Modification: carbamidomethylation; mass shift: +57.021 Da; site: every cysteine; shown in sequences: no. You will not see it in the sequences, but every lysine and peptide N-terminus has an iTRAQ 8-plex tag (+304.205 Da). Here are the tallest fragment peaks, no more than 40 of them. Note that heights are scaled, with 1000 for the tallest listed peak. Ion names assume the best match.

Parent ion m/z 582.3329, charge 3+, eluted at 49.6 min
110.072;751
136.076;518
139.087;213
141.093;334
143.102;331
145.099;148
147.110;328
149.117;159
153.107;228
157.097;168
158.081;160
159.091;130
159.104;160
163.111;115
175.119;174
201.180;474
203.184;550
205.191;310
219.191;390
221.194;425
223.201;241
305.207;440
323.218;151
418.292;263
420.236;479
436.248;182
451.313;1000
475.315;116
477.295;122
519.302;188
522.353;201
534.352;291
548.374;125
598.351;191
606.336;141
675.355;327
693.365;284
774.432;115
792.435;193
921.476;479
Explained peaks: 420.236 (b1), 451.313 (y1), 519.302 (b2), 534.352 (y2-CH4SO), 598.351 (y2), 606.336 (b3), 675.355 (b4-H2O), 693.365 (b4), 774.432 (b5-H2O), 792.435 (b5), 921.476 (b6)
Best candidate: DVSSVELLM[+15.9949]K - 0.99
Molecular formula: C62[13C]14H133N17[15N]2O24S; Mass error: -7.6 ppm; Bond coverage: 8 of 9; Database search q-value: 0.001; Observed mass: 1743.977 Da; Order not shown by the fragments: none

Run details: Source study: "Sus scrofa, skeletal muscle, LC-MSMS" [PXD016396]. Taxonomy: Sus scrofa domesticus. Experimental condition: run type: fraction series; strain: Duroc x Landrace x Large White crossbred; material: longissimus dorsi skeletal muscle; multiplexed diets: control (1.31% lysine), lysine deficiency (0.83% lysine), lysine rescue, pooled reference; fraction: 12. Proteolysis was carried out with trypsin. The fragmentation method was HCD, and the measurements were made on Orbitrap Fusion.